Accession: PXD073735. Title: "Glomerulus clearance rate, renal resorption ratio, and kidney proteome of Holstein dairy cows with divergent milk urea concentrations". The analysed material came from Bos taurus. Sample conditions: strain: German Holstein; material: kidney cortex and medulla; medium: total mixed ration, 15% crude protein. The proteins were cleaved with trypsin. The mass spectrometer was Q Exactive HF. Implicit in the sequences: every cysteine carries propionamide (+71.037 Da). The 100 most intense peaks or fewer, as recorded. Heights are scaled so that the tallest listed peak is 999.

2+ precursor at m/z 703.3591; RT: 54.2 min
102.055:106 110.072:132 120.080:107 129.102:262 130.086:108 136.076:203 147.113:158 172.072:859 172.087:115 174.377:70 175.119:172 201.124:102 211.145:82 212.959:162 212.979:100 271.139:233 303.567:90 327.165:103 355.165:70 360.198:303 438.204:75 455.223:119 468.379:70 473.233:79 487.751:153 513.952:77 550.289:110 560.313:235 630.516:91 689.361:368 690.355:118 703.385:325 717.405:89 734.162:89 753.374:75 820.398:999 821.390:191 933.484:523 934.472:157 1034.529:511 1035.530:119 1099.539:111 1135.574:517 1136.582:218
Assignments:
102.055,imm. E
172.072,b(2)
175.119,y(1)
201.124,VT internal
271.139,b(3)
355.165,b(4)-NH3
360.198,y(3)
455.223,b(5)-H2O
473.233,b(5)
560.313,y(5)
689.361,y(6)
820.398,y(7)
933.484,y(8)
1034.529,y(9)
1035.530,y(9) isotope
1135.574,y(10)
1136.582,y(10) isotope
Possible identities: {"GNVTTIMETVGQR": 0.99}
PTMs: none
Molecular formula: C57H100N18O21S
Calculated mass: 1404.7031 Da
Precursor error: +0.4 ppm
Cleavages seen: 9 of 12
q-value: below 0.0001
Protein's organism: Bos taurus
Measured neutral mass: 1404.704 Da